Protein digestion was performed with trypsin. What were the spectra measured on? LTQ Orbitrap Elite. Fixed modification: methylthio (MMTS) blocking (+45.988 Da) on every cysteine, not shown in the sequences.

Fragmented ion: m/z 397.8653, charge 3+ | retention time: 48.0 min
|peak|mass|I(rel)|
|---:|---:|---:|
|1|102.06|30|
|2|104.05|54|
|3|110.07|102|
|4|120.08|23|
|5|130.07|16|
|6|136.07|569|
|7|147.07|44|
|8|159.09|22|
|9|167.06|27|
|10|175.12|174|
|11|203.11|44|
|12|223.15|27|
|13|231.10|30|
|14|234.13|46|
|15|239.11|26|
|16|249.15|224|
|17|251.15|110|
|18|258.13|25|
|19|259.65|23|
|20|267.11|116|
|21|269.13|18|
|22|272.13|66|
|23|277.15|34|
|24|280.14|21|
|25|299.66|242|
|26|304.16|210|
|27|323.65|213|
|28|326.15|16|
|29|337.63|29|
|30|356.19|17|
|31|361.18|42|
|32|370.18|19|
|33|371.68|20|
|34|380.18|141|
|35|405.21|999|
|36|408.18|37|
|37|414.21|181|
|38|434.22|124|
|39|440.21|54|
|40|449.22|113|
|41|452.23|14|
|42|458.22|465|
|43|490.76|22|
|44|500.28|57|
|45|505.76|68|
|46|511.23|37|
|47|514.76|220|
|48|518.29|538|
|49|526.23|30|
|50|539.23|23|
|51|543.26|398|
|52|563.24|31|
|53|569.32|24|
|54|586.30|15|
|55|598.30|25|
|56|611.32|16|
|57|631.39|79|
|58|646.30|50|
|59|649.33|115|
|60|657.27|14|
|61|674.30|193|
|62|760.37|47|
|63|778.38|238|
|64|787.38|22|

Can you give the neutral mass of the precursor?
1190.574 Da = 3 × (m/z − 1.00728).

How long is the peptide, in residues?
9 amino acid residues.

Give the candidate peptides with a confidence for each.
YIHEMLTER
Probability correct: 99%

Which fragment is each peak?
102.06 imm(E) | 104.05 imm(M) | 110.07 imm(H) | 136.07 imm(Y) | 175.12 y1+ | 203.11 y3++ | 223.15 IH-CO internal | 231.10 TE internal | 239.11 HE-CO internal | 251.15 IH internal | 259.65 y4++ | 267.11 HE internal | 272.13 b4++ | 277.15 b2+ | 304.16 y2+ | 405.21 y3+ | 414.21 b3+ | 449.22 y7-H2O++ | 458.22 y7++ | 500.28 y4-H2O+ | 505.76 y8-H2O++ | 511.23 IHEM internal | 514.76 y8++ | 518.29 y4+ | 543.26 b4+ | 646.30 a5+ | 649.33 y5+ | 674.30 b5+ | 760.37 y6-H2O+ | 778.38 y6+ | 787.38 b6+

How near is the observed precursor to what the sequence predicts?
By calculation the m/z is 397.8657, which means an error of -1.1 ppm.

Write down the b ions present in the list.
b2, b3, b4, b5 and b6.

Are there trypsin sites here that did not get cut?
The peptide contains none.

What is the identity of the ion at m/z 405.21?
m/z: 405.21 | Ion: y3+ | Description: the last 3 residues (TER), charge 1+